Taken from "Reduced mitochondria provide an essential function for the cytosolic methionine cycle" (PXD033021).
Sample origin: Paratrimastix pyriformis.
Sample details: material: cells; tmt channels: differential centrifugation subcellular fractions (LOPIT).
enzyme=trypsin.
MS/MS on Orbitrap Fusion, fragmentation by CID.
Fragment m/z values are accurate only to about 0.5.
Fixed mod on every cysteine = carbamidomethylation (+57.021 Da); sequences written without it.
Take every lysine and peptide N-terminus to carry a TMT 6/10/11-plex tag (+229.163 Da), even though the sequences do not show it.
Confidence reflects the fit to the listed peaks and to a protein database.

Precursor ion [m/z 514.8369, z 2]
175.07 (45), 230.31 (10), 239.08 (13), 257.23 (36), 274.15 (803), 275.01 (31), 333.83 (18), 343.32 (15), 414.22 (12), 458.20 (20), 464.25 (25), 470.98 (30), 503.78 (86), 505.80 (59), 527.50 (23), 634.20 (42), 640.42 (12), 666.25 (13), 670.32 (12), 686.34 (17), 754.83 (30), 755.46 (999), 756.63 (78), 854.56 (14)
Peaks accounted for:
- 175.07: y1+ +R
- 274.15: y2+ +V
- 414.22: b2+ +LA
- 527.50: b3+ +L
- 640.42: b4+ +I
- 755.46: b5+ +D
- 854.56: b6+ +V
- 257.23: y2-NH3+
- 505.80: prec-H2O++
- 756.63: b5+ M+1
Proposed sequence: LALIDVR (prob. 0.99)
Error: -0.0 ppm; Explained intensity: 85%; Bond coverage: 5 of 6; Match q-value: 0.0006; Taxon: Paratrimastix pyriformis; Observed mass: 1027.659 Da; Residues the ladder does not order: L1-A2